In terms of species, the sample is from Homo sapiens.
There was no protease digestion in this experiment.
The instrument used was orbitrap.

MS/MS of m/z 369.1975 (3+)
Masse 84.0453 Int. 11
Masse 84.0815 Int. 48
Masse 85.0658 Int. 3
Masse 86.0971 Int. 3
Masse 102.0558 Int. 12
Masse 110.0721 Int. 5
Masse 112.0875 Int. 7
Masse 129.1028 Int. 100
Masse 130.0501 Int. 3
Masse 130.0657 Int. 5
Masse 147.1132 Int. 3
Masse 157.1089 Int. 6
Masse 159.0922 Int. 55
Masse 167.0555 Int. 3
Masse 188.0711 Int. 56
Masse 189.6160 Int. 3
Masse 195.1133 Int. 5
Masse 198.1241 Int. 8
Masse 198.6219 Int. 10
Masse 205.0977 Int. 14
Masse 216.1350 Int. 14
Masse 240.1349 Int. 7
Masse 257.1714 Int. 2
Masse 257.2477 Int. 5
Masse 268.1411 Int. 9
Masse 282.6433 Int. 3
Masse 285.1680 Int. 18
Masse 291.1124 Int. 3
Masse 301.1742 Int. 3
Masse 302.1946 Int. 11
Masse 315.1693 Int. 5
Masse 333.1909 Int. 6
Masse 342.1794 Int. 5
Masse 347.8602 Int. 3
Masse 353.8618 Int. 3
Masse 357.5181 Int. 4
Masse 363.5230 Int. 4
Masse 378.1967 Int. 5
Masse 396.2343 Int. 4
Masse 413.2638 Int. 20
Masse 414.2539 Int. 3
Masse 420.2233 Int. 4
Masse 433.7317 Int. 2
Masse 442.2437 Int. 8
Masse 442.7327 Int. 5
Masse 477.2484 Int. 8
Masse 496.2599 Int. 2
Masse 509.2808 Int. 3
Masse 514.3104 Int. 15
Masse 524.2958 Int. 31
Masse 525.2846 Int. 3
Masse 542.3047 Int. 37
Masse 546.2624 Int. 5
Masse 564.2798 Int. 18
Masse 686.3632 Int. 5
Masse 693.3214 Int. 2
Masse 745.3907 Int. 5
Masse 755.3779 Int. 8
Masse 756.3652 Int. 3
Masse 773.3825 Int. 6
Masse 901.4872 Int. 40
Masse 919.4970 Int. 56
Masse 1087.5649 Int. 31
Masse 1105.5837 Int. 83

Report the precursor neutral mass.
The neutral mass is 1104.571 Da, from (m/z − 1.00728) × 3.

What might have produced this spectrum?
RQKESGSKW
Confidence: confident, 99%

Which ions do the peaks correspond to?
imm E-18	84.05
imm K-17	84.08
imm E	102.06
imm R-17	112.09
imm W	159.09
b3-17^2	198.62
y1	205.10
a2	257.17
b2-17	268.14
y5^2	282.64
b2	285.17
b5^2	315.17
y2	333.19
precursor-17^3	363.52
b7-18^2	378.20
b3-17	396.23
b3	413.26
y3	420.22
b8-18^2	442.24
b8-17^2	442.73
y4	477.25
a4	514.31
b4-18	524.30
b4-17	525.28
b4	542.30
y5-18	546.26
y5	564.28
b6	686.36
y6	693.32
b7-18	755.38
b7-17	756.37
b7	773.38
b8	901.49
precursor	1105.58

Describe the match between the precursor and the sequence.
The calculated m/z equals 369.1965; accordingly, the error equals +2.8 ppm.

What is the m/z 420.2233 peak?
You are looking at y3 at m/z 420.2233, which corresponds to the last 3 residues (SKW), charge 1+.